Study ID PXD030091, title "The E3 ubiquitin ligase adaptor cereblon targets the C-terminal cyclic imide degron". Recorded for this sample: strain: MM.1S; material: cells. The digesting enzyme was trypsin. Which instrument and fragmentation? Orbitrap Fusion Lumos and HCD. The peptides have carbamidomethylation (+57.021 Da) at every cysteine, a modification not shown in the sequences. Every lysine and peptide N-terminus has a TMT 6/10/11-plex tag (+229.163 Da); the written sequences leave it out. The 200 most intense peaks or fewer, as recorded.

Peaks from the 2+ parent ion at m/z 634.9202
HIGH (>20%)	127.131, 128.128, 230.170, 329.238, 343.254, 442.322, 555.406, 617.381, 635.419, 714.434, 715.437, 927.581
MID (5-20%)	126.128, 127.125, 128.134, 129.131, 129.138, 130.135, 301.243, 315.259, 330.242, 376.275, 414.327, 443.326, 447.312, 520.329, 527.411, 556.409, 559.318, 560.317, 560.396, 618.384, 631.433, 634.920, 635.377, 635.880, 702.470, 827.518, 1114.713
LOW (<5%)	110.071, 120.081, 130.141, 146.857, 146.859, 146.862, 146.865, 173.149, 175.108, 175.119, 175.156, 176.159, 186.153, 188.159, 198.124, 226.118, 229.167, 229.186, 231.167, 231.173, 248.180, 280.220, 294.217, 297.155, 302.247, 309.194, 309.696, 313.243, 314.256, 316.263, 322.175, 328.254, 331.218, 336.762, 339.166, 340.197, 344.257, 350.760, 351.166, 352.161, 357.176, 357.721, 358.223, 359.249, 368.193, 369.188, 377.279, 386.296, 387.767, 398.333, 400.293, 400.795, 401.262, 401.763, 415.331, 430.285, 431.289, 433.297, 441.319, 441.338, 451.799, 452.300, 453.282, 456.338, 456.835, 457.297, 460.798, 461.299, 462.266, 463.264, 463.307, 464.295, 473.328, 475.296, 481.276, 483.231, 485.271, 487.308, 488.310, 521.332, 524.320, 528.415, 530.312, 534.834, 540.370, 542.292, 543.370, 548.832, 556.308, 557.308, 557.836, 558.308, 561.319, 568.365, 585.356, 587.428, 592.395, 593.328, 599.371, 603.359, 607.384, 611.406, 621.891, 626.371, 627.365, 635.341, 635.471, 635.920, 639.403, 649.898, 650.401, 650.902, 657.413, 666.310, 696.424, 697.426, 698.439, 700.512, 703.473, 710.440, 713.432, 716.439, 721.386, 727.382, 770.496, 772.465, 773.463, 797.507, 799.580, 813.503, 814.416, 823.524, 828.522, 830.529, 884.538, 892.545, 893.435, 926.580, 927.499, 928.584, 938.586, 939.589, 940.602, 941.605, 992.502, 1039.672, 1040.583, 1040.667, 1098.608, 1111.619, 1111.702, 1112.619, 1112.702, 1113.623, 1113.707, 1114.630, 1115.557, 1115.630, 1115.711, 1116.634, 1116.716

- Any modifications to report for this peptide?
  No reportable modification.

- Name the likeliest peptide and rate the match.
  VLIPPGSK
Confidence: very high

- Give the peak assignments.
  376.28 y1, 463.31 y2, 520.33 y3, 617.38 y4, 309.19 y4²⁺, 714.43 y5, 357.72 y5²⁺, 827.52 y6, 940.60 y7, 329.24 b1, 442.32 b2, 555.41 b3, 359.25 y1-NH3, 599.37 y4-H2O, 696.42 y5-H2O, 301.24 a1, 414.33 a2, 527.41 a3, 634.92 prec²⁺, 339.17 internal PPGS, 230.17 whole tag, 126.13 reporter, 127.13 reporter, 127.13 reporter, 128.13 reporter, 128.13 reporter, 129.13 reporter, 129.14 reporter, 130.14 reporter, 130.14 reporter, 231.17 whole tag M+1, 302.25 a1 M+1, 309.70 y4²⁺ M+1, 330.24 b1 M+1, 358.22 y5²⁺ M+1, 377.28 y1 M+1, 415.33 a2 M+1, 443.33 b2 M+1, 521.33 y3 M+1, 528.42 a3 M+1, 556.41 b3 M+1, 618.38 y4 M+1, 697.43 y5-H2O M+1, 698.44 y5-H2O M+2, 715.44 y5 M+1, 716.44 y5 M+2, 828.52 y6 M+1, 941.61 y7 M+1